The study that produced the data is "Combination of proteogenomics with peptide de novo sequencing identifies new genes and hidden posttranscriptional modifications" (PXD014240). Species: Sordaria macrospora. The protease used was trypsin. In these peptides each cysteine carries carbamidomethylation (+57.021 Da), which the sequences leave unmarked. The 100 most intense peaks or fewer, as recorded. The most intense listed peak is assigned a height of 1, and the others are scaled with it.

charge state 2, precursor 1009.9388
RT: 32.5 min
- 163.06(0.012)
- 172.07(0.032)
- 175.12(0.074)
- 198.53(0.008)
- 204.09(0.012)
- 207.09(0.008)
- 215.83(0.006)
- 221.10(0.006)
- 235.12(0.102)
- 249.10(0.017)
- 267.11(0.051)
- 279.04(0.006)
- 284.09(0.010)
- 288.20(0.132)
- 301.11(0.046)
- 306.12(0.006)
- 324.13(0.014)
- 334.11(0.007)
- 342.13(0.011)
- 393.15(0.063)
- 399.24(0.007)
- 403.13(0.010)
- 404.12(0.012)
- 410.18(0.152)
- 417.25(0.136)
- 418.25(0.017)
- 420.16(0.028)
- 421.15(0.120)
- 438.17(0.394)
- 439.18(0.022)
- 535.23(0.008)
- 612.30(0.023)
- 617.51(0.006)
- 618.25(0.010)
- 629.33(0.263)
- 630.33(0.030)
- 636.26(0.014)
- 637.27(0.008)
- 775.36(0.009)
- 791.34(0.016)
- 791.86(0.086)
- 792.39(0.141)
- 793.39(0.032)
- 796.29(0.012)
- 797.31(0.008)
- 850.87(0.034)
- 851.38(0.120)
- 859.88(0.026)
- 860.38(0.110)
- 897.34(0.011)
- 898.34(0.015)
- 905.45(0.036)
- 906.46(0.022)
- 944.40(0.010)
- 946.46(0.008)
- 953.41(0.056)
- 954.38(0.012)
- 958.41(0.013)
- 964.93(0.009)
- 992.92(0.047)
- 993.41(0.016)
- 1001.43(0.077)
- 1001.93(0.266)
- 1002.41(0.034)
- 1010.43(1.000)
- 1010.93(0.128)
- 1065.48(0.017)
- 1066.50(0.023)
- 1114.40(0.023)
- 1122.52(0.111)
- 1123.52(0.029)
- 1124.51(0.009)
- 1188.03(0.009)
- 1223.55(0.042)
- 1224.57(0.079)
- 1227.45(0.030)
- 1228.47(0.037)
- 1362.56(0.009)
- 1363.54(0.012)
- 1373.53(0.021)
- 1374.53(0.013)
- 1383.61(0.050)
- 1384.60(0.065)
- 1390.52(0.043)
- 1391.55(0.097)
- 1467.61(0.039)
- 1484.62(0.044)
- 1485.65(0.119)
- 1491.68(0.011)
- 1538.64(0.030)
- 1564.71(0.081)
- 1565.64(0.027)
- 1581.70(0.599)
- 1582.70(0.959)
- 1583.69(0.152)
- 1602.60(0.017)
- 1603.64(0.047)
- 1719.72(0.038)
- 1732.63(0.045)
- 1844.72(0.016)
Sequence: NGEHPTCTGCIYPDEIR (99%)
Elemental formula: C83H127N25O30S2
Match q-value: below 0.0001
Protein match: tripeptidyl-peptidase II (SMACR_08129, A0A8S8ZGP7)
Location: 194-210
Precursor neutral mass: 2017.863 Da
Peptide ends: one end was not made by the enzyme
Fragment matches:
m/z 172.07: b2
m/z 175.12: y1
m/z 235.12: HP internal
m/z 249.10: EH-H2O internal
m/z 267.11: EH internal
m/z 284.09: b3-NH3
m/z 288.20: y2
m/z 301.11: b3
m/z 306.12: GEH-H2O internal
m/z 324.13: GEH internal
m/z 342.13: PDE internal
m/z 399.24: y3-H2O
m/z 410.18: a4
m/z 417.25: y3
m/z 418.25: y3 isotope
m/z 420.16: b4-H2O
m/z 421.15: b4-NH3
m/z 438.17: b4
m/z 439.18: b4 isotope
m/z 535.23: b5
m/z 612.30: y10 2+
m/z 618.25: b6-H2O
m/z 629.33: y5
m/z 630.33: y5 isotope
m/z 636.26: b6
m/z 637.27: b6 isotope
m/z 775.36: y6-NH3
m/z 791.34: y13 2+
m/z 792.39: y6
m/z 793.39: y6 isotope
m/z 796.29: b7
m/z 850.87: y14-H2O 2+
m/z 851.38: y14-NH3 2+
m/z 859.88: y14 2+
m/z 897.34: b8
m/z 905.45: y7
m/z 906.46: y7 isotope
m/z 944.40: y16-NH3 2+
m/z 954.38: b9
m/z 1001.43: prec-NH3 2+
m/z 1065.48: y8
m/z 1114.40: b10
m/z 1122.52: y9
m/z 1123.52: y9 isotope
m/z 1223.55: y10
m/z 1373.53: b12-NH3
m/z 1374.53: b12-NH3 isotope
m/z 1383.61: y11
m/z 1390.52: b12
m/z 1467.61: y12-NH3
m/z 1484.62: y12
m/z 1581.70: y13
m/z 1582.70: y13 isotope
m/z 1602.60: b14
m/z 1844.72: b16